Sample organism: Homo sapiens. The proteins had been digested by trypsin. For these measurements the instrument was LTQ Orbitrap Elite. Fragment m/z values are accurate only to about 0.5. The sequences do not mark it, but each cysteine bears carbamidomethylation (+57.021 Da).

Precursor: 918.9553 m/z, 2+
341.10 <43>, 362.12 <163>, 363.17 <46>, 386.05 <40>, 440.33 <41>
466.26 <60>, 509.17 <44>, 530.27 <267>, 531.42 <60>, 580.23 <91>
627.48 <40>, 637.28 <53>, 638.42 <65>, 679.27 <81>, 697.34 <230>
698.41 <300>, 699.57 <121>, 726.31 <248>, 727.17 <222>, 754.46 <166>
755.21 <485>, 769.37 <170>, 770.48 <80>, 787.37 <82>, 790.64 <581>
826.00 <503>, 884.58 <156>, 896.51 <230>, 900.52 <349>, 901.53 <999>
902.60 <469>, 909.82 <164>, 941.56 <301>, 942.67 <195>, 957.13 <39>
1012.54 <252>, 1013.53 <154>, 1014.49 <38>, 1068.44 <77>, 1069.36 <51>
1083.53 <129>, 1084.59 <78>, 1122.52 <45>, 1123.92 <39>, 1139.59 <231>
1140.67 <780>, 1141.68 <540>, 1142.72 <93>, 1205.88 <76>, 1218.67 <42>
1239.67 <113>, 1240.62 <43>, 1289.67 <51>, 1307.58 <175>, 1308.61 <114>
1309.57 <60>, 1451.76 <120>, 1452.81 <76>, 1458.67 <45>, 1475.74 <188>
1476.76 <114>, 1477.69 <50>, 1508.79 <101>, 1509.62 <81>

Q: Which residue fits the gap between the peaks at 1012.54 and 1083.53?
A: Peak-to-peak difference 70.99; matches alanine (A), residue mass 71.04.

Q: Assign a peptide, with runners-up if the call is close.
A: DAAAGPDVGAAGDAPAPAPNK[Label:2H(4)] - firm

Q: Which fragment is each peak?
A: 466.26 (b6-NH3), 530.27 (y5), 531.42 (y5 13C), 580.23 (b7-H2O), 679.27 (b8-H2O), 697.34 (b8), 698.41 (y7), 699.57 (y7 13C), 726.31 (a9 or y16^2), 754.46 (b9), 755.21 (y17^2), 769.37 (y8), 770.48 (y8 13C), 790.64 (y18^2), 826.00 (y19^2), 884.58 (y9), 896.51 (b11), 909.82 (p-H2O^2), 941.56 (y10), 942.67 (y10 13C), 1012.54 (y11), 1013.53 (y11 13C), 1068.44 (b13), 1069.36 (b13 13C), 1083.53 (y12), 1084.59 (y12 13C), 1139.59 (b14), 1140.67 (y13), 1141.68 (y13 13C), 1218.67 (b15-H2O), 1239.67 (y14), 1240.62 (y14 13C), 1289.67 (b16-H2O), 1307.58 (b16), 1308.61 (b16 13C), 1451.76 (y16), 1452.81 (y16 13C), 1458.67 (b18-NH3), 1475.74 (b18), 1476.76 (b18 13C), 1508.79 (y17), 1509.62 (y17 13C)

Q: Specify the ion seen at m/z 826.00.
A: The signal at m/z 826.00 is annotated y19^2: the last 19 residues (AAGPDVGAAGDAPAPAPNK), charge 2+.

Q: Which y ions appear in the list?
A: y5, y7, y8, y9, y10, y11, y12, y13, y14, y16, y17, y18 and y19.

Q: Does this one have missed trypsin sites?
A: The peptide contains none.